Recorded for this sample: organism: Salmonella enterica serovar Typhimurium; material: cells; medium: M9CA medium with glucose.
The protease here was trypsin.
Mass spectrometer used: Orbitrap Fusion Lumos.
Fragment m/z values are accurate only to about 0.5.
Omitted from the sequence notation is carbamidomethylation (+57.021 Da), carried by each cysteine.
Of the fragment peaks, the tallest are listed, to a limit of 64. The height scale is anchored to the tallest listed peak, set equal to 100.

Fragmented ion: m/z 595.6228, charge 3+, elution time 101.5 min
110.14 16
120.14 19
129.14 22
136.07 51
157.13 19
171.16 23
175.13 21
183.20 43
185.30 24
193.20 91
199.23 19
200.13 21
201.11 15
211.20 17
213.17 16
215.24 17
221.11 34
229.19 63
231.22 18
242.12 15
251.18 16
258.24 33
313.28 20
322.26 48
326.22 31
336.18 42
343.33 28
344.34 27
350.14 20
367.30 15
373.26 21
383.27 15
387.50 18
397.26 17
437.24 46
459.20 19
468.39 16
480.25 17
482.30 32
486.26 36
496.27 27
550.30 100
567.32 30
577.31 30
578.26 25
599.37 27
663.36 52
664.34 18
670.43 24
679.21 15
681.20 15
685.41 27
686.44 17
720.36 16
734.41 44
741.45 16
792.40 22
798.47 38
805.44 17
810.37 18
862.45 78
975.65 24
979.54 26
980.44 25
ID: GYDMTELLGAALLDM(ox)R
How sure: very strong, 99%
Modified residues: oxidation on M15
Elemental formula: C76H125N19O26S2
Calculated mass: 1783.8485 Da
Precursor mass error: -1.1 ppm
Bond coverage: 11 of 15
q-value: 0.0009
Measured neutral mass: 1783.847 Da
Stretches of unproven order: G1-Y2, M4-L7
Fragment assignments:
m/z 175.13: y1
m/z 322.26: y2
m/z 437.24: y3
m/z 550.30: y4
m/z 663.36: y5
m/z 734.41: y6
m/z 805.44: y7
m/z 862.45: y8
m/z 975.65: y9
m/z 221.11: b2
m/z 336.18: b3
m/z 810.37: b7
m/z 157.13: y1-H2O
m/z 792.40: b7-H2O
m/z 193.20: a2
m/z 136.07: imm. Y
m/z 664.34: y5 isotope